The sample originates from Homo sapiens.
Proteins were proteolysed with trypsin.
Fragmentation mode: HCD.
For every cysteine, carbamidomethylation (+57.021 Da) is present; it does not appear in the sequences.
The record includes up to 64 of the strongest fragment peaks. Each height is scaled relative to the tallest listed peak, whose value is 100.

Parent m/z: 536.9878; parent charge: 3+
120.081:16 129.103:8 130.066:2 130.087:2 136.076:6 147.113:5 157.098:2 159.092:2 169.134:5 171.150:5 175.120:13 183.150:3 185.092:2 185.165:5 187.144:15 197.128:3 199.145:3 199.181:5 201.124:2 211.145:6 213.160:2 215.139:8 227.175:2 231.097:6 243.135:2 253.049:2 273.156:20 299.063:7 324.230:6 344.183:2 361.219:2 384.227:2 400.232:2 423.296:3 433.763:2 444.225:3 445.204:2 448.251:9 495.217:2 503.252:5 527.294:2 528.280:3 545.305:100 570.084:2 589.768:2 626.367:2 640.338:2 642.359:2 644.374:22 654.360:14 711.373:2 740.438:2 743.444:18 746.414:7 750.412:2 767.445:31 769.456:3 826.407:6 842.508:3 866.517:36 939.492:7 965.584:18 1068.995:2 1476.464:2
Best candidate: KEWPLLVVVPSSVR 99%
PTMs: none; Elemental formula: C76H125N19O19; Calculated monoisotopic mass: 1607.9399 Da; Intensity explained: 73%; Backbone bonds with an ion: 9 of 13; From protein: SWI/SNF-related matrix-associated actin-dependent regulator of chromatin subfamily A-like protein 1 (SMARCAL1, Q9NZC9); Organism: Homo sapiens
Interpreted peaks:
* 157.098 = int(PS-CO)
* 159.092 = imm(W)
* 169.134 = int(VP-CO)
* 171.150 = int(VV-CO)
* 175.120 = y1
* 183.150 = int(PL-CO)
* 185.092 = int(PS)
* 185.165 = int(LV-CO)
* 197.128 = int(VP)
* 199.145 = int(VV)
* 199.181 = int(LL-CO)
* 211.145 = int(PL)
* 213.160 = int(LV)
* 227.175 = int(LL)
* 273.156 = y5++
* 324.230 = int(PLL)
* 361.219 = y3
* 384.227 = b6++
* 423.296 = int(PLLV)
* 433.763 = b7++
* 444.225 = b3
* 448.251 = y4
* 527.294 = y5-H2O
* 528.280 = y5-NH3
* 545.305 = y5
* 626.367 = y6-H2O
* 644.374 = y6
* 654.360 = b5
* 743.444 = y7
* 750.412 = b6-NH3
* 767.445 = b6
* 842.508 = y8
* 866.517 = b7
* 965.584 = b8